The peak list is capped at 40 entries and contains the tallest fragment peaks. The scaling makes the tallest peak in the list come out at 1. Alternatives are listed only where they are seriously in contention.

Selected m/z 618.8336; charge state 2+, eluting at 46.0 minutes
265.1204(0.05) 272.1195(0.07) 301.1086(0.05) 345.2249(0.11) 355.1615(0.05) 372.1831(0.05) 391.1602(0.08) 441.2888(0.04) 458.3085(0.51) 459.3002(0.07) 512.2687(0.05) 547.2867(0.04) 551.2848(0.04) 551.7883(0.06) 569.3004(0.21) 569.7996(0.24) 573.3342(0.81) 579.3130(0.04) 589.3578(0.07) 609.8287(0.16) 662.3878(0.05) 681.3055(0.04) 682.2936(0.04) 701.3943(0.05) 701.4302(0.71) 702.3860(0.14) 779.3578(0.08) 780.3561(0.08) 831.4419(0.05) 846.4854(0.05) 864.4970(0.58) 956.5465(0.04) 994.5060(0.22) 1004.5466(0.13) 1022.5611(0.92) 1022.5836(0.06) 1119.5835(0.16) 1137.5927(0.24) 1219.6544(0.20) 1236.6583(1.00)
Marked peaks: 345.2249 -> y3+ +GIR; 458.3085 -> y4+ +I; 573.3342 -> y5+ +D; 701.4302 -> y6+ +K; 864.4970 -> y7+ +Y; 1022.5611 -> y9+ +GT; 1137.5927 -> y10+ +D; 569.3004 -> y10++; 272.1195 -> b3+ +VDG; 779.3578 -> b7+; 441.2888 -> y4-NH3+; 846.4854 -> y7-H2O+; 1004.5466 -> y9-H2O+; 1119.5835 -> y10-H2O+; 355.1615 -> b4-H2O+; 609.8287 -> precursor-H2O++; 1236.6583 -> precursor+; 265.1204 -> internal TY; 569.7996 -> y10++ 13C
Candidate peptides:
1. VDGTYKDIGIR	firm, 99%
Chemical formula: C54H89N15O18
Theoretical neutral mass: 1235.6510 Da
Error: +1.3 ppm
Explained intensity: 80%
Source protein: Probable succinate dehydrogenase [ubiquinone] flavoprotein subunit, mitochondrial (sdh1, Q9UTJ7)
Position in protein: 536-546
Taxon: Schizosaccharomyces pombe
Residues whose order the peaks leave open: G9-R11

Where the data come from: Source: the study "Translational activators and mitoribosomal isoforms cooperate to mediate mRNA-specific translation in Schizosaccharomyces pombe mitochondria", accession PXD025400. Taxon: Schizosaccharomyces pombe 927. The proteins were cleaved with trypsin. Acquisition instrument: timsTOF Pro.